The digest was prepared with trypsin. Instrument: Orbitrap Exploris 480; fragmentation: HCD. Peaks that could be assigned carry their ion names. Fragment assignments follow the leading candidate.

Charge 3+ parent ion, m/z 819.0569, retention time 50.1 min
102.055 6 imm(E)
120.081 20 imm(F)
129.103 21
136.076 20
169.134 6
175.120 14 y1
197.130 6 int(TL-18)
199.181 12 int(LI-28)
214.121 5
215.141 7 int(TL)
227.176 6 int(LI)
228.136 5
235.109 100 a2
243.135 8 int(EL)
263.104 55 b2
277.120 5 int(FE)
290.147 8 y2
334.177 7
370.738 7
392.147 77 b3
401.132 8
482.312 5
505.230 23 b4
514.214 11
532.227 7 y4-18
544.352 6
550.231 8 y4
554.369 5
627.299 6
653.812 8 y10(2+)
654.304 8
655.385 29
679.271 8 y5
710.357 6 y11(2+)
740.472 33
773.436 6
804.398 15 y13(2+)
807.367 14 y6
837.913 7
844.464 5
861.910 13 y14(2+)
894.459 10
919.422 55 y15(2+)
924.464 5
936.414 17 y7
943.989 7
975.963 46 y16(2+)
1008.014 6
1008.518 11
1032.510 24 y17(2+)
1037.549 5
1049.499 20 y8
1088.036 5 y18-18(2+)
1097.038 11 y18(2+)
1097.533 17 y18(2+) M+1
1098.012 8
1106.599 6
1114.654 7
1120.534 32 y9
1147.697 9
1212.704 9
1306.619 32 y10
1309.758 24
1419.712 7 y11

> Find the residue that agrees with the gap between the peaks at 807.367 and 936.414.
Gap: 129.047 | Match: glutamate (E) | Residue mass: 129.043

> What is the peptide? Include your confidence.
{"DFELIDDSTLWALEKEMEDR": "99%"}
Likely interfering peptide: IGYFLNVVKLPPDFIPVLVGQK/3 at m/z 819.49, with b3 334.177, y5 544.352, y7 740.472, b10 1147.697, y11 1212.704, y12 1309.758